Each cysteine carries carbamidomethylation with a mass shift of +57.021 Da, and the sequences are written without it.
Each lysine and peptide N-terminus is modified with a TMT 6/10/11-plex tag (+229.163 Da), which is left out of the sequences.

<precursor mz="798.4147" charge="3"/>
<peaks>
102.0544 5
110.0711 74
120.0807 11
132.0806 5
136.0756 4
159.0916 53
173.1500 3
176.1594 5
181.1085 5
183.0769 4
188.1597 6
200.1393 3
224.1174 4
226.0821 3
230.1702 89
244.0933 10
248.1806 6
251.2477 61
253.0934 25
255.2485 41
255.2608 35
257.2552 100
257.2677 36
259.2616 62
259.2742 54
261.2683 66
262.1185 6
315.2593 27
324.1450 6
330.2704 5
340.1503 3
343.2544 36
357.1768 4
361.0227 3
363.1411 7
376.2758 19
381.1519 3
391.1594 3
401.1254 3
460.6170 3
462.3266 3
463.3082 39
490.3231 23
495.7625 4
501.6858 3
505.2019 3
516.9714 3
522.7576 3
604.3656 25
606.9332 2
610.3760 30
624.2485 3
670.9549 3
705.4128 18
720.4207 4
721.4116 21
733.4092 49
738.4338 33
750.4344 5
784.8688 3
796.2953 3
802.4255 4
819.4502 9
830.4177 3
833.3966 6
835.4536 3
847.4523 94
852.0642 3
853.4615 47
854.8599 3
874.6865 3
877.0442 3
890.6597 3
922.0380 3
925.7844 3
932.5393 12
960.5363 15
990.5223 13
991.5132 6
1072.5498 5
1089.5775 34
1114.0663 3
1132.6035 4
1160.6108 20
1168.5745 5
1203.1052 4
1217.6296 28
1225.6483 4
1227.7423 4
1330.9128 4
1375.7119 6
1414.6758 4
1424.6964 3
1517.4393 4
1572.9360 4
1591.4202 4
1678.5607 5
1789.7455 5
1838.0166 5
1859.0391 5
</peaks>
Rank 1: IFNENIEAGWHDQFSK (99%)
Modifications: only the fixed ones
Monoisotopic mass: 2392.2217 Da
Explained intensity: 57%
Cleavages seen: 15 of 15
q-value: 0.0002
From protein: Metalloendopeptidase (MGAL_10B008861, A0A8B6E1G7)
Residues: 21-36
Precursor neutral mass: 2392.222 Da
What each peak is:
376.2758 → y1
463.3082 → y2
610.3760 → y3
738.4338 → y4
853.4615 → y5
990.5223 → y6
495.7625 → y6(2+)
343.2544 → b1
490.3231 → b2
604.3656 → b3
733.4092 → b4
847.4523 → b5
960.5363 → b6
1089.5775 → b7
1160.6108 → b8
1217.6296 → b9
720.4207 → y4-H2O
721.4116 → y4-NH3
835.4536 → y5-H2O
830.4177 → b5-NH3
1072.5498 → b7-NH3
315.2593 → a1
462.3266 → a2
705.4128 → a4
932.5393 → a6
226.0821 → int NE-H2O
244.0933 → int NE
253.0934 → int HD
262.1185 → int FN
324.1450 → int WH
357.1768 → int ENI
381.1519 → int HDQ
391.1594 → int FNE
505.2019 → int FNEN
102.0544 → Imm-E
110.0711 → Imm-H
120.0807 → Imm-F
159.0916 → Imm-W
230.1702 → tag ion

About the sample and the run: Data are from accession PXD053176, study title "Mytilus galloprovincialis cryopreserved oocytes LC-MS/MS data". Sample organism: Mytilus galloprovincialis. The sample: material: oocytes; multiplexed conditions: seawater control, DMSO 1.5 M, ethylene glycol 1.5 M, each cryoprotectant with flash freezing or monitored slow freezing; fraction: 6. The protease used was trypsin. Mass spectrometer used: LTQ Orbitrap Elite.